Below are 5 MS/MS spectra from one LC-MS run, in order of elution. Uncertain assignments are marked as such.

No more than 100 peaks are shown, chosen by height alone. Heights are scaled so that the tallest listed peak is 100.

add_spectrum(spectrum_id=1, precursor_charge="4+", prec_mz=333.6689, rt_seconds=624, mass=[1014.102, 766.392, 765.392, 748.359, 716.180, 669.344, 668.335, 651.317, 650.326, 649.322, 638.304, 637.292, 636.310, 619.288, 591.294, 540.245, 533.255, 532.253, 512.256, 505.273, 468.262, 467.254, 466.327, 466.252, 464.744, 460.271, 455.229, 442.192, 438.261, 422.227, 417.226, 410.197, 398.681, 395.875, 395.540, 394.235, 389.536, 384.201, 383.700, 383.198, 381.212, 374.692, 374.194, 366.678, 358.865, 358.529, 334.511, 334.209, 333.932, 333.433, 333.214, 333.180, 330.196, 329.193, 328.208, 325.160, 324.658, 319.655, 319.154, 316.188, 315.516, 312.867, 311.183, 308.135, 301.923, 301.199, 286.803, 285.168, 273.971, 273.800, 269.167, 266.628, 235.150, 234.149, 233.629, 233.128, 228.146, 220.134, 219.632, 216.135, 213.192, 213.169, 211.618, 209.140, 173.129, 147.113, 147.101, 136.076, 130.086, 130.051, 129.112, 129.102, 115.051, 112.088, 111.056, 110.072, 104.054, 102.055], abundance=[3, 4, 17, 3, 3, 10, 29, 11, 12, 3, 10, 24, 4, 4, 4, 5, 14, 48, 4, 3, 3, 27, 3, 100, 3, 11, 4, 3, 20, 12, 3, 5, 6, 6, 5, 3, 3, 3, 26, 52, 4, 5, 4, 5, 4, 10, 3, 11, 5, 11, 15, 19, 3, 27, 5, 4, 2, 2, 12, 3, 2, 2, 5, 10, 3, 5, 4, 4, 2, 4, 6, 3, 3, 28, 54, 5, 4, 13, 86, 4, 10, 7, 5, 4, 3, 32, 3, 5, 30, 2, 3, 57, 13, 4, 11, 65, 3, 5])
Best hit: none found

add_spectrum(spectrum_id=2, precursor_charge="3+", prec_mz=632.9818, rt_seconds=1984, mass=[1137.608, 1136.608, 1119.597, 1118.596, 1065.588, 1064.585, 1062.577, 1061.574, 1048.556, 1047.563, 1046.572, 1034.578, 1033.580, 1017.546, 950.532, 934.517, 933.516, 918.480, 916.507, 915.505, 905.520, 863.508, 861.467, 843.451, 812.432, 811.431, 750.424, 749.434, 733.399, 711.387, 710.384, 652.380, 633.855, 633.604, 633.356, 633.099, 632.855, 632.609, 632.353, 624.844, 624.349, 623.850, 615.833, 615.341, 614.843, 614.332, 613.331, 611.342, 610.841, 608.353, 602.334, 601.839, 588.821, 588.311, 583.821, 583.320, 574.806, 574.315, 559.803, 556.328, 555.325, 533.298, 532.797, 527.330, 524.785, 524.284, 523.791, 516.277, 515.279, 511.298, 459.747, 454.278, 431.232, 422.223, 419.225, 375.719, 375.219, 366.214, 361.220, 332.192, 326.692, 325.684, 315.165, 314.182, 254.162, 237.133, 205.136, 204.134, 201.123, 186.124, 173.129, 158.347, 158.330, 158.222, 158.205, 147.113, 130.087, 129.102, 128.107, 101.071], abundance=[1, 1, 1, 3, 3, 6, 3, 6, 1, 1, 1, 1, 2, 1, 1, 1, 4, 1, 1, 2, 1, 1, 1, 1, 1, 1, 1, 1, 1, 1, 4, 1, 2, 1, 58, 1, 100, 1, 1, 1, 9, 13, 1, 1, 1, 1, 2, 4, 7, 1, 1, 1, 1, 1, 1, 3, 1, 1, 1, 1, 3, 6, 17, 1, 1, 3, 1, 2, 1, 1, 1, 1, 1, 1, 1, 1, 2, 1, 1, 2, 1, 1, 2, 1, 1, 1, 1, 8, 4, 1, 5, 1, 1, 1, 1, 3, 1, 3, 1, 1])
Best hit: no confident match

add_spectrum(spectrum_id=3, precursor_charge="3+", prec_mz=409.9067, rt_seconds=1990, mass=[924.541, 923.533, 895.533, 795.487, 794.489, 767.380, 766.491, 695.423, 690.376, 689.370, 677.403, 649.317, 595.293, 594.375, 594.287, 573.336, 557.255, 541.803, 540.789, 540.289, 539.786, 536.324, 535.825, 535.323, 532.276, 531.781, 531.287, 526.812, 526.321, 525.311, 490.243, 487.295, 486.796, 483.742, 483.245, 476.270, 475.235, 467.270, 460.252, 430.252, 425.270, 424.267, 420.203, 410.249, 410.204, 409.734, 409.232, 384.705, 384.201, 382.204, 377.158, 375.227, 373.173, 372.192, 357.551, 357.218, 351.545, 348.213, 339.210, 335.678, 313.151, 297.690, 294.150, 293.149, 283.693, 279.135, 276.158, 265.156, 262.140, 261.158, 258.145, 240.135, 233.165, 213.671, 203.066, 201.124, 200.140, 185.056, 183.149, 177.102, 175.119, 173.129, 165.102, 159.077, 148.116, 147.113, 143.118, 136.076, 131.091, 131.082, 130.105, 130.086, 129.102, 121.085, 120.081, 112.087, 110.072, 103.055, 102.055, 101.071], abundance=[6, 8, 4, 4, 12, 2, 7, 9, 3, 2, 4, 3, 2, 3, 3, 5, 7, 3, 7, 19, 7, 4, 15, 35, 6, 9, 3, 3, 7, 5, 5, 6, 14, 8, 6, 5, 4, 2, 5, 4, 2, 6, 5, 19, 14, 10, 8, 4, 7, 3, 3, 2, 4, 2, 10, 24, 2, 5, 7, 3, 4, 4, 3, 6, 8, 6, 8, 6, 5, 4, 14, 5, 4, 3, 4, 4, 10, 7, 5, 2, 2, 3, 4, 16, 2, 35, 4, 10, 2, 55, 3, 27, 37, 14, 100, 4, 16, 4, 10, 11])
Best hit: SAPLRQVTVEK
Posterior probability: 0.98
Calculated mass: 1226.6983 Da; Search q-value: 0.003; From protein: 480-kDa ankyrinG (Ank3, W6PPR4)
Assigned peaks:
  147.113 y1
  276.158 y2
  375.227 y3
  476.270 y4
  430.252 y7^2
  486.796 y8^2
  535.323 y9^2
  159.077 b2
  525.311 b5
  129.102 y1-H2O
  130.086 y1-NH3
  258.145 y2-H2O
  357.218 y3-H2O
  526.321 y9-H2O^2
  526.812 y9-NH3^2
  131.082 a2
  594.375 int PLRQV
  695.423 int PLRQVT
  101.071 imm Q
  102.055 imm E
  112.087 imm R-NH3
  130.105 y1-H2O+i
  131.091 y1-NH3+i
  148.116 y1+i
  487.295 y8^2+i
  535.825 y9^2+i
  536.324 y9^2+2i

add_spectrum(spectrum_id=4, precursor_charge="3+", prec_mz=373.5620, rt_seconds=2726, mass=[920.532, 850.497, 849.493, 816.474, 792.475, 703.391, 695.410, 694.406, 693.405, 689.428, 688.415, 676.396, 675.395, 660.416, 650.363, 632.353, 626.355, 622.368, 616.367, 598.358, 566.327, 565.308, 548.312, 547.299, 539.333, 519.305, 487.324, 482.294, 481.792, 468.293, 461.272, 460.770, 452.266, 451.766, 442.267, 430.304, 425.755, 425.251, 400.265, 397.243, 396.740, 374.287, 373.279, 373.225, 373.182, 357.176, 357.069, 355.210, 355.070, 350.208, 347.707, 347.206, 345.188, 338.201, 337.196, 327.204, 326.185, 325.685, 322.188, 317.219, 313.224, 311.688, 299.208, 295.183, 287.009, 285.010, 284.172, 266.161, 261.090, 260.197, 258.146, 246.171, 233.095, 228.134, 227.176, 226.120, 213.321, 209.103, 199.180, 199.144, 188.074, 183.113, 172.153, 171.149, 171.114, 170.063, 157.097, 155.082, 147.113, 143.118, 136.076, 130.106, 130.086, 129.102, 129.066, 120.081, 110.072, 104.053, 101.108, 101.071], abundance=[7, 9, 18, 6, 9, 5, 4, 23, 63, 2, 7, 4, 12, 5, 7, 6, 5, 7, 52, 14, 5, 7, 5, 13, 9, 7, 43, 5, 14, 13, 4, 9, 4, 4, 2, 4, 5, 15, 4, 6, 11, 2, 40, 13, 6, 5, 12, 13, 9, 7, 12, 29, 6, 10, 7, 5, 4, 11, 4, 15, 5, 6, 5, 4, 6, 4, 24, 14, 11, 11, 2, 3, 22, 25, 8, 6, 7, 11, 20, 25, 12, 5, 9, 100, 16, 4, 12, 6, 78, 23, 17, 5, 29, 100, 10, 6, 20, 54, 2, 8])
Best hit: unidentified

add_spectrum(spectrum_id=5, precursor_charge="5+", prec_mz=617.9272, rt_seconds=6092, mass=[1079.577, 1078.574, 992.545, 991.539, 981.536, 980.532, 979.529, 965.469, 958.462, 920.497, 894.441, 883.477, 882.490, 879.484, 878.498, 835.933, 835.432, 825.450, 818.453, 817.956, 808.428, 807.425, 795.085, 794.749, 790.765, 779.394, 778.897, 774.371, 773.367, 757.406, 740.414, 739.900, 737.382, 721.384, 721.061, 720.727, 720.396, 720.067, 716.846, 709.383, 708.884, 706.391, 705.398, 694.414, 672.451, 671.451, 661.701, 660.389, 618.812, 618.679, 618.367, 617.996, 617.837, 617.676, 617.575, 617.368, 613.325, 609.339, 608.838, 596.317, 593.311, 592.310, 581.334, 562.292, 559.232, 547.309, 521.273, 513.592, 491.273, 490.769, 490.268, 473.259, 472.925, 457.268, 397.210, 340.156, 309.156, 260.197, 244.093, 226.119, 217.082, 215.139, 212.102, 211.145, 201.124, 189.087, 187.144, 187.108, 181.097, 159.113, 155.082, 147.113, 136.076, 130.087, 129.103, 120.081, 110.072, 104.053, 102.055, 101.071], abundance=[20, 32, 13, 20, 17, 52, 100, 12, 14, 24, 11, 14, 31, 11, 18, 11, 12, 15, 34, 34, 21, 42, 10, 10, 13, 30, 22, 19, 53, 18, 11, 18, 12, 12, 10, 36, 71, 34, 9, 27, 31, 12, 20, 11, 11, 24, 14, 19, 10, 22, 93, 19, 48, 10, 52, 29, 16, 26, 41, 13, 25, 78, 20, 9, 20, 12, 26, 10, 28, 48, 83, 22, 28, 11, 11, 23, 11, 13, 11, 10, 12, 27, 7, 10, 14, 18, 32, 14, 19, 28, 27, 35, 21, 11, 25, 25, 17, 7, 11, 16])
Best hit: unidentified

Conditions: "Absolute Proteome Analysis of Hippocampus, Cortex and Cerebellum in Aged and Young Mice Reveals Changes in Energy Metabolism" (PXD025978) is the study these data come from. The sample material stems from Mus musculus. Sample conditions: strain: C57BL/10J; extract: SDS lysate, MED FASP LysC and trypsin digest. Enzyme: trypsin. The instrument in this experiment was Q Exactive HF; ions were fragmented by HCD.